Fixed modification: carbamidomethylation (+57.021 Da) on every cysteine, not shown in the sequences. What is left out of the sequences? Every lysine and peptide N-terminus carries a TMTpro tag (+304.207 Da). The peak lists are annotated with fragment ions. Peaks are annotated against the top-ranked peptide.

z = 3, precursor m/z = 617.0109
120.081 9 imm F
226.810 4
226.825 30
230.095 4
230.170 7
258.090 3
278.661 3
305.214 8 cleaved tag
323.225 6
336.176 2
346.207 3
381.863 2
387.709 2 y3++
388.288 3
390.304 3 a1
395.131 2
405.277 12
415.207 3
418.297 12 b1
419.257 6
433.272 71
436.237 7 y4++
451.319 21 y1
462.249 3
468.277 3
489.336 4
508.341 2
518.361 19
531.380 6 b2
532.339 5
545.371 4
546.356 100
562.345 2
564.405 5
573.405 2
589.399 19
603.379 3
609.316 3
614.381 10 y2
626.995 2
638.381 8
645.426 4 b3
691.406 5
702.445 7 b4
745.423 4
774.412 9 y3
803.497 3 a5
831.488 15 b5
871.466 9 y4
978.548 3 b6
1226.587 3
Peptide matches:
1. IINGEFPCYK (0.99)
Mods: only the fixed ones
Intensity explained: 26%
Bonds covered: 9 of 9
Organism: Bdellovibrio bacteriovorus
Order taken from the database: none

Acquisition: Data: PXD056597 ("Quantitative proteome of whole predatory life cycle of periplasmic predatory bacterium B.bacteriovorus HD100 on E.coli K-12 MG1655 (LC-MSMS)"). Sampled organism(s): Bdellovibrio bacteriovorus HD100. The peptides result from digestion with trypsin. What were the spectra measured on? Orbitrap Fusion Lumos.